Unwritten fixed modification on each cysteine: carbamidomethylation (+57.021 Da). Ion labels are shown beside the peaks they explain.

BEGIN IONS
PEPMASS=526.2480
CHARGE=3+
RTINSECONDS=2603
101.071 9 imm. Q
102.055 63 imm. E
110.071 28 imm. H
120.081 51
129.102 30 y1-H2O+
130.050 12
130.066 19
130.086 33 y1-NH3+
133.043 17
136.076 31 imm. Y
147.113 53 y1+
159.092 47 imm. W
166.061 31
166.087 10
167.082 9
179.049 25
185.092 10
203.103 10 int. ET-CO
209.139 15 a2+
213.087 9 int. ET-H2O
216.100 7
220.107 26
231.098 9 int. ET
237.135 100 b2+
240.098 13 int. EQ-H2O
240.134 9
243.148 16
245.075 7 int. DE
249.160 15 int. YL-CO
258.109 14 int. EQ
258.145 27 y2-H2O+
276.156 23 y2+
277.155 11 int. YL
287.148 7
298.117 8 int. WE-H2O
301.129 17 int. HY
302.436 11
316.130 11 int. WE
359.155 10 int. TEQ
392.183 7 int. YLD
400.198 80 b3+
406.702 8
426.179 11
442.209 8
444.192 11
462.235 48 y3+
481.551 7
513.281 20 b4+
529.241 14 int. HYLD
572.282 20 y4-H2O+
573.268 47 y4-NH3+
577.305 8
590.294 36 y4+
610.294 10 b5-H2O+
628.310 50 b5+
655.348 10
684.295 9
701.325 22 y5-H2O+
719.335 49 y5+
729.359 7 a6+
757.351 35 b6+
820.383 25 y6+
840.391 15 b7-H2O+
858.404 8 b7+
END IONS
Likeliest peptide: VHYLDETEQWEK
Estimated probability: 0.99
Modified residues: none; Molecular formula: C71H101N17O24; Theoretical neutral mass: 1575.7205 Da; Precursor mass error: +1.0 ppm; Share of listed intensity explained: 77%; Protein: Complement C3 (C3, P01024); Organism: Homo sapiens; Measured neutral mass: 1575.722 Da; Cleavage: one end was not made by the enzyme

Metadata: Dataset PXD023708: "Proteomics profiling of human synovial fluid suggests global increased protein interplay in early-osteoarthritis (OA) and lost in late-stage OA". Sample organism: Homo sapiens. Conditions of this sample: material: synovial fluid; clinical group: knee osteoarthritis. Digestion enzyme: trypsin. Peptides were fragmented with HCD and the spectra were recorded on Q Exactive HF-X.